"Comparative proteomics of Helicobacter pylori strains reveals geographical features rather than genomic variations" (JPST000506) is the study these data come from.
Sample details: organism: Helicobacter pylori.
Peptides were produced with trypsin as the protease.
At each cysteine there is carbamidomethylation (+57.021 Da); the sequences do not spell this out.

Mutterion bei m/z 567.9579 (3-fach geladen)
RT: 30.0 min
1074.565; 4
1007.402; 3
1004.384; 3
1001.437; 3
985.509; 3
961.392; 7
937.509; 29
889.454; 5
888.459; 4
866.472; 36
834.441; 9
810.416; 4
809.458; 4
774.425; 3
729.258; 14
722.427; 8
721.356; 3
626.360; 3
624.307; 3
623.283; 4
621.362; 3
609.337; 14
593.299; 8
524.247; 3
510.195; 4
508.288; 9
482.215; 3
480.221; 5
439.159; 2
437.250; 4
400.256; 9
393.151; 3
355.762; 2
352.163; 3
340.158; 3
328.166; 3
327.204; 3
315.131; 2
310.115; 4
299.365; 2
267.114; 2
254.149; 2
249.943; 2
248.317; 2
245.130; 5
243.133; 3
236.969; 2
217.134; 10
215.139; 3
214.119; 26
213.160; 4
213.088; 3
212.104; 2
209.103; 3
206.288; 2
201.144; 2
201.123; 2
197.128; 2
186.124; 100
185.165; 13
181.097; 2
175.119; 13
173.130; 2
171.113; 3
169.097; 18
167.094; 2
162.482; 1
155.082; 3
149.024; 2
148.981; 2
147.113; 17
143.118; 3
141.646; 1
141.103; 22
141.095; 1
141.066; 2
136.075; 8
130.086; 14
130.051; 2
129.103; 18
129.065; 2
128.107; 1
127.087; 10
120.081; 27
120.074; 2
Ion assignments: 175.119 -> y1 +R, 437.250 -> y3 +YV, 508.288 -> y4 +A, 609.337 -> y5 +T, 722.427 -> y6 +L, 809.458 -> y7 +S, 866.472 -> y8 +G, 937.509 -> y9 +A, 1074.565 -> y10 +H, 214.119 -> b2 +NV, 327.204 -> b3 +I, 482.215 -> b10-NH3++, 624.307 -> b13-H2O++, 186.124 -> a2, 129.065 -> internal-AG, 173.130 -> internal-SL-CO, 185.165 -> internal-VI-CO, 197.128 -> internal-LT-H2O, 201.123 -> internal-SL, 209.103 -> internal-HA, 213.160 -> internal-VI, 215.139 -> internal-LT, 243.133 -> internal-IE, 310.115 -> internal-GDH, 439.159 -> internal-EGDH, 136.075 -> imm(Y)
Interpretation: NVIEGDHAGSLTAYVR, firm, 99%
Chemical formula: C73H116N22O25 | Monoisotopic mass: 1700.8482 Da | Precursor mass error: +2.2 ppm | Share of listed intensity explained: 50% | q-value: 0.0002 | Precursor neutral mass: 1700.852 Da | Order taken from the database: N1-V2, E4-D6, Y14-V15